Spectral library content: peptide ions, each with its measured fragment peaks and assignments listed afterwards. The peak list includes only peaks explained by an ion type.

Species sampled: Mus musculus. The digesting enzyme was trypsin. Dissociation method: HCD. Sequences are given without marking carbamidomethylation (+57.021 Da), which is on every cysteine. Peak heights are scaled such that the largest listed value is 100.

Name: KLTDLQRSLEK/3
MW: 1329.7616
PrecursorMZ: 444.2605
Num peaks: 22
101.071 5 imm. Q
101.108 5 a1
102.055 10 imm. E
129.102 100 y1-H2O
130.086 40 y1-NH3
147.113 33 y1
224.176 4 b2-H2O
225.160 4 b2-NH3
242.186 4 b2
258.145 23 y2-H2O
276.155 10 y2
312.155 3 internal-LTD-H2O
330.165 3 internal-LTD
428.256 2 b7++
494.776 3 y8++
545.298 11 y9++
601.841 7 y10++
632.373 2 y5
760.432 5 y6
873.516 7 y7
988.541 7 y8
1089.592 3 y9
Match confidence: firm, 99%